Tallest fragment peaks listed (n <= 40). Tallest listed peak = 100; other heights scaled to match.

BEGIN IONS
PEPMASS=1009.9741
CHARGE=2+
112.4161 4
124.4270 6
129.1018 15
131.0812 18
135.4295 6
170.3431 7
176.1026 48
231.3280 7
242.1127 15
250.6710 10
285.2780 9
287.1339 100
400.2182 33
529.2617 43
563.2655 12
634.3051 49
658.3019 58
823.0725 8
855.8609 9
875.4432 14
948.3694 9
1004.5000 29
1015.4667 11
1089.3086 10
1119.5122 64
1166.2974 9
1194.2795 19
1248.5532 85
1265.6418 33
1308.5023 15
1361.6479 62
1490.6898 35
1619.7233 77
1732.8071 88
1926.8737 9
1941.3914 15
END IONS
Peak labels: y(1)-H2O+ = 129.1018, a(1)+ = 131.0812, b(2)+ = 287.1339, b(3)+ = 400.2182, b(4)+ = 529.2617, y(5)+ = 563.2655, y(6)+ = 634.3051, b(5)+ = 658.3019, y(8)+ = 875.4432, y(10)+ = 1119.5122, y(11)+ = 1248.5532, y(12)+ = 1361.6479, y(13)+ = 1490.6898, y(14)+ = 1619.7233, y(15)+ = 1732.8071
Rank 1: (cam)-TQLEELEDELQATEDAK - tentative, 45%

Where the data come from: Organism(s): Mus musculus. The study identifies proteins interacting with the coinhibitory receptor PD-1 in primary mouse CD4+ effector T cells by affinity purification of endogenously Twin-Strep-tagged PD-1 followed by mass spectrometry. Cells from PD-1-OST knock-in mice and from wild-type control mice were left unstimulated or treated with pervanadate for 2, 5 or 15 min, in three independent biological replicates. Conditions of this sample: material: CD4+ effector T cells; extract: Strep-Tactin affinity purification of PD-1 complexes. The digestion used trypsin. Spectra from Orbitrap Fusion Lumos. Fragments with a clear isotope pattern were recalculated as singly charged ions.